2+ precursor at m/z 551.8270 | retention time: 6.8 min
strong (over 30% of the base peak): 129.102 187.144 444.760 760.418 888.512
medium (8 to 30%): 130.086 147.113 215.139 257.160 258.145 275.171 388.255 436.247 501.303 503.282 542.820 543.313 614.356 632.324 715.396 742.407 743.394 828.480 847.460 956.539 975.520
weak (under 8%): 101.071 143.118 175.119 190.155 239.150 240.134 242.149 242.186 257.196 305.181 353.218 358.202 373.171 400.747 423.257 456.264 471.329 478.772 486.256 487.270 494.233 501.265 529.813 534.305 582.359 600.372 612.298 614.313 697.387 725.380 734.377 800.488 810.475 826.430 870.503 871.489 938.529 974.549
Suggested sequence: TLKKEDIQK [99%]
Modifications: none
Precursor mass error: +0.1 ppm
Intensity explained: 85%
Backbone bonds with an ion: 8 of 8
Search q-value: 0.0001
Source protein: X-ray repair cross-complementing protein 5 (XRCC5, P13010)
Residues: 283-291
Protein's organism: Homo sapiens
Precursor neutral mass: 1101.639 Da
Residues the ladder does not order: none
Peak identities:
- y1, 147.113
- y2, 275.171
- y3, 388.255
- y4, 503.282
- y5, 632.324
- y6, 760.418
- y7, 888.512
- y7^2+, 444.760
- y8^2+, 501.303
- b2, 215.139
- b4, 471.329
- b5, 600.372
- b6, 715.396
- b6^2+, 358.202
- b7, 828.480
- b8, 956.539
- b8^2+, 478.772
- y1-18, 129.102
- y1-17, 130.086
- y2-18, 257.160
- y2-17, 258.145
- y4-17, 486.256
- y5-18, 614.313
- y6-18, 742.407
- y6-17, 743.394
- y7-18, 870.503
- y7-17, 871.489
- y7-17^2+, 436.247
- b5-18, 582.359
- b6-18, 697.387
- b7-18, 810.475
- b8-18, 938.529
- a2, 187.144
- a7, 800.488
- precursor-18^2+, 542.820
- precursor-17^2+, 543.313
- IQ internal, 242.149
- LK internal, 242.186
- KK internal, 257.196
- KED internal, 373.171
- KKED internal, 501.265
- imm. Q, 101.071

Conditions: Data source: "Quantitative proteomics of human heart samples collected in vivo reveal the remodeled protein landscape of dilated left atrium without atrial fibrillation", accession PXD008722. Sample origin: Homo sapiens. The sample: material: right atrium biopsy; clinical group: mitral valve regurgitation; fraction: 2. Proteolysis was carried out with trypsin. Fragment spectra were generated by HCD and measured on Q Exactive.